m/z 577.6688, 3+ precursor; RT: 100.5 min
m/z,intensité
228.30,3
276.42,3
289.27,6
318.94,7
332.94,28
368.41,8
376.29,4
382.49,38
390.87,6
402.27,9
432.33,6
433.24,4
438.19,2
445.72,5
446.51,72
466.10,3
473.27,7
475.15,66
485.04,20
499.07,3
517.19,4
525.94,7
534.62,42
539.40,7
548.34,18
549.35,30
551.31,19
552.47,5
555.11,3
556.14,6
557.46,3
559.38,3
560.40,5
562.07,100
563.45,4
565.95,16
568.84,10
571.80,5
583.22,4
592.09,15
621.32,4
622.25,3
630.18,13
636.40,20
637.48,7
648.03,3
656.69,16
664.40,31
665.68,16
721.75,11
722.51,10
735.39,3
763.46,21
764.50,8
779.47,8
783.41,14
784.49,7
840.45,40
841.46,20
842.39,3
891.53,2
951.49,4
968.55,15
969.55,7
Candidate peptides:
1. (+229.16)-HALIVQGFSFLNR (0.99)
Formula: C78[13C]4H128N21[15N]O19
Theoretical neutral mass: 1729.9831 Da
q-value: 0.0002
Source protein: General transcription factor 3C polypeptide 3 (GTF3C3, Q9Y5Q9)
Position in protein: 790-802
Organism: Homo sapiens
Measured neutral mass: 1729.985 Da
Residues the ladder does not order: H1-A2, N12-R13
What each peak is:
289.27	y2
332.94	b4^2
382.49	b5^2
402.27	y3
438.19	b2
446.51	b6^2
475.15	b7^2
485.04	y8^2
534.62	y9^2
548.34	b8^2
549.35	y4
551.31	b3
552.47	b3 isotope
592.09	b9^2
636.40	y5
637.48	y5 isotope
664.40	b4
665.68	b10^2
721.75	b11^2
763.46	b5
764.50	b5 isotope
783.41	y6
784.49	y6 isotope
840.45	y7
841.46	y7 isotope
891.53	b6
951.49	y8-NH3
968.55	y8
969.55	y8 isotope

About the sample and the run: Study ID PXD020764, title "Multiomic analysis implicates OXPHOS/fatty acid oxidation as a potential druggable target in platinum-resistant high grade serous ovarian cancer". The sample analysed here came from Homo sapiens. Sample conditions: material: cells; health: high grade serous ovarian cancer; extract: acetyl-lysine peptide enrichment (acetylome); multiplexed conditions: cell line pairs (platinum-sensitive and resistant), carboplatin 8 h, 24 h or vehicle, plus bridge channel. Proteins were proteolysed with trypsin. The mass spectrometer used was Orbitrap Fusion, with CID as the fragmentation method. The fragment scans are low resolution (about ±0.5 m/z).